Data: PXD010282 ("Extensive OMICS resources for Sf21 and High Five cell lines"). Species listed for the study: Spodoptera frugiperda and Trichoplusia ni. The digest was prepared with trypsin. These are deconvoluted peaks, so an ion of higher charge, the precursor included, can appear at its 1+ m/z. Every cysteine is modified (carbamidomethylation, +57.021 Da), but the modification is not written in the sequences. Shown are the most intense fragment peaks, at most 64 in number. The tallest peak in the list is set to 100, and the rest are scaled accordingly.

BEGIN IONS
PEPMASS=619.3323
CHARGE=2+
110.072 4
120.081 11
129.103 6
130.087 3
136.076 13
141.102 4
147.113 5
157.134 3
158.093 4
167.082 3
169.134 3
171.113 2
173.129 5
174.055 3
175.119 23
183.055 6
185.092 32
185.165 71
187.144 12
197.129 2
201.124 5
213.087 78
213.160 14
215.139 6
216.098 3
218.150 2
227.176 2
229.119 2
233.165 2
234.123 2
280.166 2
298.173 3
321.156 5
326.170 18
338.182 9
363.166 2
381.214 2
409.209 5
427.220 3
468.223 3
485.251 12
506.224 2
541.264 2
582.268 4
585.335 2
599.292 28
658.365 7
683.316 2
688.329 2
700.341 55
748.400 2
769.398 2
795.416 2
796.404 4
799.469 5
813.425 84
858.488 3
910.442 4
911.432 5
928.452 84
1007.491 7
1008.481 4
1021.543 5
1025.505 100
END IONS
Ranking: {"LVPDLTNFYR": "99%"}
Modified residues: none | Share of listed intensity explained: 88% | Observed mass: 1236.650 Da | Order taken from the database: L1-V2
Marked peaks: 120.08 = immonium F; 136.08 = immonium Y; 158.09 = y1-NH3; 169.13 = VP-CO internal; 175.12 = y1; 185.09 = PD-CO internal; 185.17 = a2; 187.14 = LT-CO internal; 197.13 = VP internal; 201.12 = DL-CO internal; 213.09 = PD internal; 213.16 = b2; 215.14 = LT internal; 216.10 = TN internal; 229.12 = DL internal; 321.16 = y2-NH3; 326.17 = PDL internal; 338.18 = y2; 363.17 = TNF internal; 427.22 = PDLT internal; 468.22 = y3-NH3; 485.25 = y3; 541.26 = PDLTN internal; 582.27 = y4-NH3; 599.29 = y4; 683.32 = y5-NH3; 688.33 = PDLTNF internal; 700.34 = y5; 795.42 = y6-H2O; 796.40 = y6-NH3; 813.43 = y6; 910.44 = y7-H2O; 911.43 = y7-NH3; 928.45 = y7; 1007.49 = y8-H2O; 1008.48 = y8-NH3; 1025.51 = y8